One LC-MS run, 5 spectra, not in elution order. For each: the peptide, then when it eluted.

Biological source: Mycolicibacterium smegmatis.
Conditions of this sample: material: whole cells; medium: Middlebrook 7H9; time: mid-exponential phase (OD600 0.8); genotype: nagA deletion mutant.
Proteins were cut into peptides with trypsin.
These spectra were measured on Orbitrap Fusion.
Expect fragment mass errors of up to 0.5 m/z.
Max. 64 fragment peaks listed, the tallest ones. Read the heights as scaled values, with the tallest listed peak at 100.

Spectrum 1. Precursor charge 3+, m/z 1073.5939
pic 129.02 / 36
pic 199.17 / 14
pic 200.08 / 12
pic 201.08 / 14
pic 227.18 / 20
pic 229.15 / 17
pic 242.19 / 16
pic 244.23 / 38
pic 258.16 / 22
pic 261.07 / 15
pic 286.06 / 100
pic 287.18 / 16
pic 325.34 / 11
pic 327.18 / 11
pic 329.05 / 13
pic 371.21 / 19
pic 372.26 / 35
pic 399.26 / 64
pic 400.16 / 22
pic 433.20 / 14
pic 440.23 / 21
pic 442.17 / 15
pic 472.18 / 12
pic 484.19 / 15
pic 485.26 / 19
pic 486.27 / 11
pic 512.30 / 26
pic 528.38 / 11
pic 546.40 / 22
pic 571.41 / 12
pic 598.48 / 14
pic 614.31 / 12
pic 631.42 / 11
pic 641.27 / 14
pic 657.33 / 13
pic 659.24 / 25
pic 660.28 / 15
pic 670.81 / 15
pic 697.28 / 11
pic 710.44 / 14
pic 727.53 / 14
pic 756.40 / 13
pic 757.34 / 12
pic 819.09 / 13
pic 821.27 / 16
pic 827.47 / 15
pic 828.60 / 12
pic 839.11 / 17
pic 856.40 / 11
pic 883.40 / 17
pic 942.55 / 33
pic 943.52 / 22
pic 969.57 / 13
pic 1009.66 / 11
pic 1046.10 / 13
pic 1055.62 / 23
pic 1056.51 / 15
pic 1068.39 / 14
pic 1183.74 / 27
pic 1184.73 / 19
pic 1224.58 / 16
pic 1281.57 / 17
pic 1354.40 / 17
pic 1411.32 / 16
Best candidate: GDIILFIDELHTLVGAGAAEGAIDAASILKPK
Assignment confidence: very high
Marked peaks:
286.06  b3
399.26  b4
244.23  y2
129.02  y1-H2O
372.26  y3
942.55  y9
1183.74  y12
512.30  b5
659.24  b6
1055.62  y10
258.16  a3
943.52  y9 M+1
400.16  b4 M+1
371.21  a4
1184.73  y12 M+1
485.26  y4
1354.40  y27^2
827.47  y8
1056.51  y10 M+1
598.48  y5
641.27  b6-H2O
756.40  y7 or y16^2
819.09  b15^2
631.42  a6
528.38  y10^2 or y17^3
1009.66  b20-H2O^2
Eluted at 108.8 min

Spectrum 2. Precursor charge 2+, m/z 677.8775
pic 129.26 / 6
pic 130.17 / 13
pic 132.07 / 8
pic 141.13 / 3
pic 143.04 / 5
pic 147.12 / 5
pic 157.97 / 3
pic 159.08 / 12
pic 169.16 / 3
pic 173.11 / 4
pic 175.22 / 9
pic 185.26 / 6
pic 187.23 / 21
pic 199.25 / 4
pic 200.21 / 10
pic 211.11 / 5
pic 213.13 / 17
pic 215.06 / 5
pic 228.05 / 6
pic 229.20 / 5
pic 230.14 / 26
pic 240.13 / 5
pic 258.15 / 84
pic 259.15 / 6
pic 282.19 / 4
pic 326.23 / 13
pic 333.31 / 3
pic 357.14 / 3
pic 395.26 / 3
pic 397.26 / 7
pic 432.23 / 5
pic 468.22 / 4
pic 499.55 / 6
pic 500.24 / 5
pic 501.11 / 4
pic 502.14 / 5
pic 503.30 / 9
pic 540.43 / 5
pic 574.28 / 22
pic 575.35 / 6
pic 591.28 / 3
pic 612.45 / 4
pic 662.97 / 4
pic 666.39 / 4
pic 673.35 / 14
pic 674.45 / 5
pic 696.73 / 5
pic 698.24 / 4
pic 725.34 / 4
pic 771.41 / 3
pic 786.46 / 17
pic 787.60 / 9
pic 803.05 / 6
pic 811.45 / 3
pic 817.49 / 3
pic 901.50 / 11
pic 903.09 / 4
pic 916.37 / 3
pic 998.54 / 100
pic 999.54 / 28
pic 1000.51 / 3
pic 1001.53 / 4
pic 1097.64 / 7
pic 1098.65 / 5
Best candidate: AWVPDLVAALSGR
Assignment confidence: very high
Marked peaks:
998.54  y10
258.15  b2
999.54  y10 M+1
230.14  a2
574.28  y6
786.46  y8
673.35  y7
159.08  W immonium
901.50  y9
787.60  y8 M+1
503.30  y5
175.22  y1
1097.64  y11
575.35  y6 M+1
432.23  y4
674.45  y7 M+1
215.06  y2-NH3
240.13  b2-H2O
1098.65  y11 M+1
357.14  b3
Eluted at 105.3 min

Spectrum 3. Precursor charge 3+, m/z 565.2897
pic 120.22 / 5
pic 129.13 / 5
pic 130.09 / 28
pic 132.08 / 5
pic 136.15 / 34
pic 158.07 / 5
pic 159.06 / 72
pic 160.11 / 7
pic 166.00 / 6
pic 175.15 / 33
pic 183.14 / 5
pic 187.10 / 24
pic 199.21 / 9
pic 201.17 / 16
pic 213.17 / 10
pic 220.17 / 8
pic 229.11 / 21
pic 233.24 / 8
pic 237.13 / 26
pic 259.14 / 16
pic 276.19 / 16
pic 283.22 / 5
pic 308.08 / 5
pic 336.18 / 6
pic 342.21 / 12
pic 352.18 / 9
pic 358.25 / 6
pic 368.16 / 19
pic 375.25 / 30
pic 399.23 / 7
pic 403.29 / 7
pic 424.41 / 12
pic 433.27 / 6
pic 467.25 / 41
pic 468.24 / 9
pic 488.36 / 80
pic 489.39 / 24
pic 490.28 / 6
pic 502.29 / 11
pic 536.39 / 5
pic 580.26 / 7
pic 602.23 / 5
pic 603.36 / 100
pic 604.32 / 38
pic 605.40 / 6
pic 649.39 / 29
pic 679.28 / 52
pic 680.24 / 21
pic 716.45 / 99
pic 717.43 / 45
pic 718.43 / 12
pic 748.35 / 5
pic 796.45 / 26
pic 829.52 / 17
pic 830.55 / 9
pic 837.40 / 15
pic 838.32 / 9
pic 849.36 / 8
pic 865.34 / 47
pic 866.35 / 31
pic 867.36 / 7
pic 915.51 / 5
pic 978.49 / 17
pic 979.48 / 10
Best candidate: VHDDPDWLLDLVTR
Assignment confidence: very high
Marked peaks:
603.36  y5
716.45  y6
488.36  y4
159.06  W immonium
679.28  b6
865.34  b7
717.43  y6 M+1
467.25  b4
604.32  y5 M+1
175.15  y1
866.35  b7 M+1
375.25  y3
237.13  b2
489.39  y4 M+1
680.24  b6 M+1
978.49  b8
829.52  y7
259.14  y2-NH3
276.19  y2
424.41  b7-H2O^2
979.48  b8 M+1
352.18  b3
468.24  b4 M+1
830.55  y7 M+1
433.27  b7^2
358.25  y3-NH3
158.07  y1-NH3
Eluted at 103.3 min

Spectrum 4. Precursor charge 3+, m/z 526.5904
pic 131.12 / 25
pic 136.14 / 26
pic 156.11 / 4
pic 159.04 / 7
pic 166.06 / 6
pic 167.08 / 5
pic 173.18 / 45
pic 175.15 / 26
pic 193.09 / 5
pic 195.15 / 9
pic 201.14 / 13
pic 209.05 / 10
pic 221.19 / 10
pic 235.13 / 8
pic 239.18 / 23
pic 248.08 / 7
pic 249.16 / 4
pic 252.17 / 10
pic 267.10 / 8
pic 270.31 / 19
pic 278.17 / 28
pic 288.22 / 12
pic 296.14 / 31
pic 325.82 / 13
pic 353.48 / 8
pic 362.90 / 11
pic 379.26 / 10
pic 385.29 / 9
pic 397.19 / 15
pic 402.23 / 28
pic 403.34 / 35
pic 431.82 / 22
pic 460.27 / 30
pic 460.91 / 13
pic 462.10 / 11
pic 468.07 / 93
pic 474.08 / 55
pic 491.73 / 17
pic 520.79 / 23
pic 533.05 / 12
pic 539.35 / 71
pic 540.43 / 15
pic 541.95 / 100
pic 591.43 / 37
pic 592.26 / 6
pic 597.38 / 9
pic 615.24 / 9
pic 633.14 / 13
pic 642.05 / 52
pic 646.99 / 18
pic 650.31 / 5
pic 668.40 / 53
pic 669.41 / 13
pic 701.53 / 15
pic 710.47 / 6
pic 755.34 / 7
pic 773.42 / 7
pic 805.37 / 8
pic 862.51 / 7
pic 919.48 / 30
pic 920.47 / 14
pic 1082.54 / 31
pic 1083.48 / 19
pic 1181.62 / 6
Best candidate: SAHTVYGGHEHNLR
Assignment confidence: very high
Marked peaks:
541.95  y9^2
539.35  y4
474.08  y12^3
668.40  y5
642.05  y11^2
591.43  y10^2
403.34  y6^2
1082.54  y9
296.14  b3
460.27  y8^2
919.48  y8
278.17  b3-H2O
402.23  y3
136.14  Y immonium
175.15  y1
131.12  a2
431.82  y7^2
270.31  y4^2 or y2-H2O
1083.48  y9 M+1
540.43  y4 M+1
701.53  y12-H2O^2
397.19  b4
920.47  y8 M+1
669.41  y5 M+1
288.22  y2
379.26  b4-H2O
385.29  y3-NH3
805.37  y6
862.51  y7
159.04  b2
773.42  b8
755.34  b8-H2O
710.47  y12^2
1181.62  y10
650.31  y5-H2O
Eluted at 20.0 min

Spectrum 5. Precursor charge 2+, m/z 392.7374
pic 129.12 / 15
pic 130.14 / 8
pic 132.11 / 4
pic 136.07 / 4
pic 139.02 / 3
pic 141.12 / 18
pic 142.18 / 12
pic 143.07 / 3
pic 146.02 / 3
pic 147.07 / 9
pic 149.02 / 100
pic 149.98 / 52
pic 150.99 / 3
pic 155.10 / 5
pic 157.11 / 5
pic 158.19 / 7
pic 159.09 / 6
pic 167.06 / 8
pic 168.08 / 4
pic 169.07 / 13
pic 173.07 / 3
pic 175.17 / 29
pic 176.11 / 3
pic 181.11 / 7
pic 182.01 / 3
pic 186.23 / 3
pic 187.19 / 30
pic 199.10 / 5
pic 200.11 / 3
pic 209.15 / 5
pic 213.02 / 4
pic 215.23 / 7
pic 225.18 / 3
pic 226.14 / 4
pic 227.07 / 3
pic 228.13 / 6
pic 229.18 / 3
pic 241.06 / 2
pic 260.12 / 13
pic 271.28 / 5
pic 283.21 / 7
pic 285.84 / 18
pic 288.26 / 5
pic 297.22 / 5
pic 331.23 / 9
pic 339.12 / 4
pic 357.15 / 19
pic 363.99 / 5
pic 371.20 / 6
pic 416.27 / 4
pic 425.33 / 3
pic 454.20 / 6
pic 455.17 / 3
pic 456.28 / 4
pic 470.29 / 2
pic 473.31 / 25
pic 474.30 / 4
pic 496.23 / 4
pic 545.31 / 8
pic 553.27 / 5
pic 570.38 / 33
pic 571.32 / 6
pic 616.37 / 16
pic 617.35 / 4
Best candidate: ITPGQIR
Assignment confidence: very high
Marked peaks:
570.38  y5
187.19  a2
175.17  y1
473.31  y4
285.84  y5^2
215.23  b2
571.32  y5 M+1
288.26  y2
416.27  y3
474.30  y4 M+1
Eluted at 25.6 min